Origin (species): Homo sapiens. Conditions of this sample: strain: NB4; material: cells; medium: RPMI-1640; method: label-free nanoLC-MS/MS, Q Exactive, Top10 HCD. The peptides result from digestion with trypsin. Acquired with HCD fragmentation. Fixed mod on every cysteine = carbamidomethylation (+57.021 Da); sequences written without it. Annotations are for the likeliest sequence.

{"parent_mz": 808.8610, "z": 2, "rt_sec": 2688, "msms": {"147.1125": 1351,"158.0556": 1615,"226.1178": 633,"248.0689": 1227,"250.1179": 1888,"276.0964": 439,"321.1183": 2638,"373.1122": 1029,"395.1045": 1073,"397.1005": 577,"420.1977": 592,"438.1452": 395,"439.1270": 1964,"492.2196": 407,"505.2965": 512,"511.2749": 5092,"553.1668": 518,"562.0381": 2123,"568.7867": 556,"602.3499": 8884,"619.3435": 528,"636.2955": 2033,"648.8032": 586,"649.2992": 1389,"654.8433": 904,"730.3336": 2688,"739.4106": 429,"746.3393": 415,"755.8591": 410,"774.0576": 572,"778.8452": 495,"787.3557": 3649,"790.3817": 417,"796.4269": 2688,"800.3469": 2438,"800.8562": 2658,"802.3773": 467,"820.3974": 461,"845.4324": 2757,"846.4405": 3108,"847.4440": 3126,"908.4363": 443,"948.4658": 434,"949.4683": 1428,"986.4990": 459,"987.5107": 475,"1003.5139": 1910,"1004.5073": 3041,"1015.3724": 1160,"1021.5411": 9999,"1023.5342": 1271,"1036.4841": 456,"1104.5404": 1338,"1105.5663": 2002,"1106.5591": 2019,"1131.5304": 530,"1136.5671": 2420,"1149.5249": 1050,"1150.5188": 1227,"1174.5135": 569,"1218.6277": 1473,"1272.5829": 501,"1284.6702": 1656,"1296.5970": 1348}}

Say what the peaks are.
147.1125 y1, 505.2965 y5, 602.3499 y6, 739.4106 y7, 796.4269 y8, 1021.5411 y10, 511.2749 y10++, 1136.5671 y11, 568.7867 y11++, 1296.5970 y12, 648.8032 y12++, 730.3336 y13++, 158.0556 b1, 321.1183 b2, 1015.3724 b8, 1004.5073 y10-NH3, 800.3469 precursor-NH3++, 226.1178 int PQ, 420.1977 int PQGH, 439.1270 int YCD

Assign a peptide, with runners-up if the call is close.
(carb)-NYCDPQGHPSTGLK (99%)

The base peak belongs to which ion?
You are looking at y10 at m/z 1021.5411, which corresponds to the last 10 residues (PQGHPSTGLK), charge 1+.

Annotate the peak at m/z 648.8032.
m/z 648.8032 is due to y12++, that is, the last 12 residues (CDPQGHPSTGLK), charge 2+.

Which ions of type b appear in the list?
b1, b2 and b8.